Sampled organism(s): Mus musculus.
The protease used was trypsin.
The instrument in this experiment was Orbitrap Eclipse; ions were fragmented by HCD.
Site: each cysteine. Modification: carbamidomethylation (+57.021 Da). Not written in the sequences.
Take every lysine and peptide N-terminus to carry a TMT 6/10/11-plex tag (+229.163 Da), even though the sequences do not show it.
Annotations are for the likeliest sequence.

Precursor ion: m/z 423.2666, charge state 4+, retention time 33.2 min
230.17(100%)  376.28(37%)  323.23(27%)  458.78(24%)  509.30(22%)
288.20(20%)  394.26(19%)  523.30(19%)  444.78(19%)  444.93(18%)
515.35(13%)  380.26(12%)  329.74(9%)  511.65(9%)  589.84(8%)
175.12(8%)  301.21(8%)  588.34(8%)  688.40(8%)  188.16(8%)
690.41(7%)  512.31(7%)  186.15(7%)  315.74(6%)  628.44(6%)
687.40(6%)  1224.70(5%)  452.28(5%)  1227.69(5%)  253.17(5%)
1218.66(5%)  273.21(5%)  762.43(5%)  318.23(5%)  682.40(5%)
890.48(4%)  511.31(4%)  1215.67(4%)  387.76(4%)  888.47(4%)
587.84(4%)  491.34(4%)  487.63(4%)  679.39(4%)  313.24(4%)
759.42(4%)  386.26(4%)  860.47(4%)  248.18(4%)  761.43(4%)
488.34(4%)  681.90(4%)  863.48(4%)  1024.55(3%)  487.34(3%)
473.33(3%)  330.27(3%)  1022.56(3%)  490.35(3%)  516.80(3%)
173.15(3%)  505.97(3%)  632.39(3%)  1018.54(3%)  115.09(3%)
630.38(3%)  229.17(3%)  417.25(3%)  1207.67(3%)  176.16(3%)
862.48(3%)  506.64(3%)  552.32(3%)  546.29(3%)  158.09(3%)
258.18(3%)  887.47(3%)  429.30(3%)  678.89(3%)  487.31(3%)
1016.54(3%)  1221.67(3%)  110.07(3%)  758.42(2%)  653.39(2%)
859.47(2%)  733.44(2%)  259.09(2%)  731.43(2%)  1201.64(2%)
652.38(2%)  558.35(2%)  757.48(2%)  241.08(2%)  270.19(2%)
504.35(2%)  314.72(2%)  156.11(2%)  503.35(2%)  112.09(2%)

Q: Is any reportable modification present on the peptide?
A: No, there is none to report.

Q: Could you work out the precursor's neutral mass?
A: It comes to 1689.037 Da, via (m/z − 1.00728) × 4.

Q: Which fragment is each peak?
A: tag ion 230.17; y1 376.28; y3^2 323.23; b4^2 458.78; b3^2 394.26; b5^2 523.30; y2-NH3 515.35; b2^2 329.74; b1 301.21; y3-NH3 628.44; y5^2 452.28; a1 273.21; y4^2 387.76; y6^2 516.80; y2-NH3^2 258.18; y4-NH3 757.48; y3-NH3^2 314.72; immonium R-NH3 112.09

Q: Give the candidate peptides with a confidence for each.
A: AKEEELRK
Reliability: 99%

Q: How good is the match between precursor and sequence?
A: Against the calculated m/z of 423.2671, the error is -1.2 ppm.